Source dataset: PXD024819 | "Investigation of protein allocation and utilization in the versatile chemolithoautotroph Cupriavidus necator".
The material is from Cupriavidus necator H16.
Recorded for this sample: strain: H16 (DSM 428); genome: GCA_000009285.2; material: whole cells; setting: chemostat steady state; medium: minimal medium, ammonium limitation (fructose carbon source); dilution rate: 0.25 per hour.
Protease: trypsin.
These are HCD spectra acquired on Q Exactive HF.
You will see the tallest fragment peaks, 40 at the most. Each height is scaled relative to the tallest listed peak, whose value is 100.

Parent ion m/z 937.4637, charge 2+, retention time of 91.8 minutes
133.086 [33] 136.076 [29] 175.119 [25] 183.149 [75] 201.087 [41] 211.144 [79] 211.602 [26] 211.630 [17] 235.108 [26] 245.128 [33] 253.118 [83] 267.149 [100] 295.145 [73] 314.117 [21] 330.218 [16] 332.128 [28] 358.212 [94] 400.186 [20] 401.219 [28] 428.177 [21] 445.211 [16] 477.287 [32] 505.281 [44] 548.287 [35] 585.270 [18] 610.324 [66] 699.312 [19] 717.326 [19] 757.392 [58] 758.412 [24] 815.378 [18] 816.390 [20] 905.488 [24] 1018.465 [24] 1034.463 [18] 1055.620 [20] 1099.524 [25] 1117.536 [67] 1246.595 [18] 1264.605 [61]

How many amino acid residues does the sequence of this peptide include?
The peptide has 17 residues.

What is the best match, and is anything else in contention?
EAMLGTNPFGVFPIFFS
Est. probability: 99%
Alternatives: nothing close

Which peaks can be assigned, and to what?
267.149 = int(FF-CO), 358.212 = int(FPI), 253.118 = y2, 211.144 = int(PI), 183.149 = int(PI-CO), 295.145 = int(FF), 1117.536 = b11, 610.324 = y5, 1264.605 = b12, 757.392 = y6, 505.281 = int(FPIF), 201.087 = b2, 548.287 = int(PFGVF), 245.128 = int(PF), 332.128 = b3, 401.219 = int(PFGV), 235.108 = y2-H2O, 1099.524 = b11-H2O, 1018.465 = b10, 314.117 = b3-H2O, 400.186 = y3, 717.326 = b7, 699.312 = b7-H2O, 1246.595 = b12-H2O, 585.270 = b6-H2O, 445.211 = b4

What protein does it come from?
Type IV secretion system protein (E6A55_34030, A0AAF1D5T7), residues 213 to 229; it is shared, with other genes numbering 1.

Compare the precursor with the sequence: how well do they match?
The calculated m/z is 937.4633, so the error is +0.4 ppm.

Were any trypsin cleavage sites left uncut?
Count: 0.